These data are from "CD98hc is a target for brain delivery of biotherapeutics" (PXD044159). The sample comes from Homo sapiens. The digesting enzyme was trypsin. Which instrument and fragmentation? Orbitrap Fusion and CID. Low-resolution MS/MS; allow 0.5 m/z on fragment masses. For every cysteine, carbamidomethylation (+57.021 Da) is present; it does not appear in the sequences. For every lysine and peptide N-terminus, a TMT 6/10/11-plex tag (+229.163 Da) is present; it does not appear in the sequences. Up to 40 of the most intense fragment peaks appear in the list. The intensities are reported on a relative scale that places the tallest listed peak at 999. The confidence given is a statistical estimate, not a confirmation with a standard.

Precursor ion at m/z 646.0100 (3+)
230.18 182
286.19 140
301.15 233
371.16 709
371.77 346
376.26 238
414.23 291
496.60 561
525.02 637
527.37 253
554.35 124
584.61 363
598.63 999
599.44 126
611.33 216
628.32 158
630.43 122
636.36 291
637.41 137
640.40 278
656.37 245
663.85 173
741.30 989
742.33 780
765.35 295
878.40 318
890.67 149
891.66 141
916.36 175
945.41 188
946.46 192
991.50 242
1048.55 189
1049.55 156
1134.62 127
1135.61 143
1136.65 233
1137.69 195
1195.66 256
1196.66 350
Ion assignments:
b11++	598.63
y7	741.30
y7++	371.16
b10++	525.02
b9++	496.60
b8	878.40
b11	1195.66
b9	991.50
b1	301.15
b5	611.33
b10	1048.55
y9	945.41
y6	628.32
b10 iso1	1049.55
y5++ or y2-H2O	286.19
b4	554.35
Best match: AGPVGPP[Oxidation]GLGFP[Oxidation]GPP[Oxidation]GER - 0.60